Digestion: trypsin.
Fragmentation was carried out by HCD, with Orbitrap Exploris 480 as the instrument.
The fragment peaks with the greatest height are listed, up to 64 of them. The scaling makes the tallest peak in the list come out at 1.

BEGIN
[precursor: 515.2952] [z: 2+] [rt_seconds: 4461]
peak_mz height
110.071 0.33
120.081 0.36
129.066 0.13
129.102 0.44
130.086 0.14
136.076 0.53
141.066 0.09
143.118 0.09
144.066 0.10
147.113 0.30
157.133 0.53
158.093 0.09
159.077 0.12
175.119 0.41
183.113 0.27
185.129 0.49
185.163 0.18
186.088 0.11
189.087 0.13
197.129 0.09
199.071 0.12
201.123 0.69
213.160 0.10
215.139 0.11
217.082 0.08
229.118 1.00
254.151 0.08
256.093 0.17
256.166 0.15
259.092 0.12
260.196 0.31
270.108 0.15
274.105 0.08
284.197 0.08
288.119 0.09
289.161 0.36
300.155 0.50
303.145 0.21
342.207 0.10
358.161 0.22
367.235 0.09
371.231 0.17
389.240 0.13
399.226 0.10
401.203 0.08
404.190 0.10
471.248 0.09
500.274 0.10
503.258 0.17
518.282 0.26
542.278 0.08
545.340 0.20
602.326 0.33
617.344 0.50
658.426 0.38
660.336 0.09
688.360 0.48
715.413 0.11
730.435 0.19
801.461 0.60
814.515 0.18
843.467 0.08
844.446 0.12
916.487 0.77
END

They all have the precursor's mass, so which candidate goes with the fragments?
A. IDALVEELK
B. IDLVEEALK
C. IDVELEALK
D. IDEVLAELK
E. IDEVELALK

Answer: A
Number of matched b and y ions: 10 for A, 6 for B, 5 for C, 7 for D and 6 for E.

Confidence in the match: 0.99
Peak assignments: 147.113: y1+; 260.196: y2+; 389.240: y3+; 518.282: y4+; 617.344: y5+; 730.435: y6+; 801.461: y7+; 916.487: y8+; 229.118: b2+; 300.155: b3+; 129.102: y1-H2O+; 130.086: y1-NH3+; 371.231: y3-H2O+; 500.274: y4-H2O+; 201.123: a2+; 284.197: int(ALV); 358.161: int(VEE); 399.226: int(DALV)